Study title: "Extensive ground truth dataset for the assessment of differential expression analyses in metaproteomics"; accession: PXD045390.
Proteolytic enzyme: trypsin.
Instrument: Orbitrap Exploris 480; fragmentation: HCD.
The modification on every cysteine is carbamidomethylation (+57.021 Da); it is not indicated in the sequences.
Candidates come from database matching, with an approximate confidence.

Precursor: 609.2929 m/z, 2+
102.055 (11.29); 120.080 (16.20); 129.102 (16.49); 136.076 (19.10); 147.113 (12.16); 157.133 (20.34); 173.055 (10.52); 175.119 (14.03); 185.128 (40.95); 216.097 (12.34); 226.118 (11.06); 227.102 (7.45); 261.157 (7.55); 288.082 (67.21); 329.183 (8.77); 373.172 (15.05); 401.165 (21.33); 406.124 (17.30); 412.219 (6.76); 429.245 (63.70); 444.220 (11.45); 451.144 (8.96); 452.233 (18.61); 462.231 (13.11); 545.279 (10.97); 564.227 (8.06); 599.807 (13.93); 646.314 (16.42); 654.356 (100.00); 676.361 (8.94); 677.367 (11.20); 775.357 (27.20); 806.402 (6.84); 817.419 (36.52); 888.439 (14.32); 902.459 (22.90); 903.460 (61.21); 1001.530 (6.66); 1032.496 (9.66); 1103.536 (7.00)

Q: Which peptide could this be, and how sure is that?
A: DGDLYPQPANK
Match confidence: 0.99

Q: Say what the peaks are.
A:
129.102  y1-H2O
136.076  immonium Y
147.113  y1
173.055  b2
226.118  internal PQ
261.157  y2
288.082  b3
373.172  a4
401.165  b4
412.219  y4-NH3
429.245  y4
564.227  b5
654.356  y6
817.419  y7

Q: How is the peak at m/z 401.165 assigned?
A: It is b4 at m/z 401.165: the first 4 residues (DGDL), charge 1+.

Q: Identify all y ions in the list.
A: y1, y2, y4, y6 and y7.

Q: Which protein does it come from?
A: Uncharacterized protein (RL4305, Q1MB90, Rhizobium johnstonii), residues 17 to 27 (shared; other genes: 3).

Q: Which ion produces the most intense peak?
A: It is y6 at m/z 654.356: the last 6 residues (PQPANK), charge 1+.